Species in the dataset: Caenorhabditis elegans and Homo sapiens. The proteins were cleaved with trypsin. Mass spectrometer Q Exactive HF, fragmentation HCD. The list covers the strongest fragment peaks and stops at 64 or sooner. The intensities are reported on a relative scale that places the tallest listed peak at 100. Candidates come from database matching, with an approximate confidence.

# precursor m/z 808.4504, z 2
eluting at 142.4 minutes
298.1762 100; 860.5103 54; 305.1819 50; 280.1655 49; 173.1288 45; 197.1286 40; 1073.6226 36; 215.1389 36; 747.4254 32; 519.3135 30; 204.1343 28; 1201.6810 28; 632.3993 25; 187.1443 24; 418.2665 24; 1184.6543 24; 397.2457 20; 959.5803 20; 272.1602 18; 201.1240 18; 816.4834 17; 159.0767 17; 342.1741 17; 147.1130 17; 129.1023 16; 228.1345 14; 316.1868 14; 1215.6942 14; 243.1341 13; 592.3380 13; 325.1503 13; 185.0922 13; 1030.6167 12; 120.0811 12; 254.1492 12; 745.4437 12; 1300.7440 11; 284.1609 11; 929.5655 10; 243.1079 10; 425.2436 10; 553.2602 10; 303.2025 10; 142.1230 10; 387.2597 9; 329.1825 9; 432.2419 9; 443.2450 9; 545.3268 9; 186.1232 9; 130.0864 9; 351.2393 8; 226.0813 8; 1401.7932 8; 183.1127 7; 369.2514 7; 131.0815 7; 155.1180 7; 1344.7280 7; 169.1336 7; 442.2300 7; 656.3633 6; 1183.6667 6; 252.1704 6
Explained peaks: 147.11 (y1 +K), 303.20 (y3 +GV), 432.24 (y4 +E), 545.33 (y5 +L), 745.44 (y7 +SL), 816.48 (y8 +A), 929.57 (y9 +L), 1030.62 (y10 +T), 1215.69 (y12 +GQ), 1344.73 (y13 +E), 159.08 (b2 +SA), 272.16 (b3 +L), 1184.65 (b12), 129.10 (y1-H2O), 130.09 (y1-NH3), 254.15 (b3-H2O), 131.08 (a2)
Peptide call: SALEGQTLASLLEGVK (good, 95%)
Modified residues: none; Formula: C70H122N18O25; Monoisotopic mass: 1614.8829 Da; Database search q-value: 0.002; Taxon: Caenorhabditis elegans; Precursor neutral mass: 1614.886 Da; Order not shown by the fragments: S1-A2, G5-Q6, S10-L11, G14-V15